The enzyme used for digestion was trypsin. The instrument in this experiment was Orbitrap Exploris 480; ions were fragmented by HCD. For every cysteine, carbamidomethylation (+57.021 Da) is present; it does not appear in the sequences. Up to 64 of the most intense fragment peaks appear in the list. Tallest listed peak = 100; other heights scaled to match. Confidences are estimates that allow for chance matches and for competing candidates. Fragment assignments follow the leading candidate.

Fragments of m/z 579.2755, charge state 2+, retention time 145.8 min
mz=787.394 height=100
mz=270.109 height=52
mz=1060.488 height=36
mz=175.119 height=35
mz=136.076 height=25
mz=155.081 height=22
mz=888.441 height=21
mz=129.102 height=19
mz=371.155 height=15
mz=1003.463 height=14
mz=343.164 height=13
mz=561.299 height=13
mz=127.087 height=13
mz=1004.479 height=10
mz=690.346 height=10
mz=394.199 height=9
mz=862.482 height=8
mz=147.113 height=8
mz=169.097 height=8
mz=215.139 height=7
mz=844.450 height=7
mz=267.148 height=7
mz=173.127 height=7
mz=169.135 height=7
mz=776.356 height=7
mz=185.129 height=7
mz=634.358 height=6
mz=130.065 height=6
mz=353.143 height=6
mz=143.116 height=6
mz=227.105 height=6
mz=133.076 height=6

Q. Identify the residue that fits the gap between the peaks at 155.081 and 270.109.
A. The step is 115.028; aspartate (D) has residue mass 115.027 and matches it.

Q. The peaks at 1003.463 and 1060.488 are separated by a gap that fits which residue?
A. The two peaks differ by 57.025; this matches glycine (G), residue mass 57.021.

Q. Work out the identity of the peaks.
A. 127.09 -> a2, 155.08 -> b2, 175.12 -> y1, 185.13 -> internal-LA, 270.11 -> b3, 353.14 -> b4-H2O, 371.16 -> b4, 394.20 -> y7++, 561.30 -> y5, 690.35 -> y6, 787.39 -> y7, 888.44 -> y8, 1003.46 -> y9, 1060.49 -> y10

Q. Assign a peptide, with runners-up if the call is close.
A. PGDTPESLADR
How sure: confident

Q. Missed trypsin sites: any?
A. Count: 0.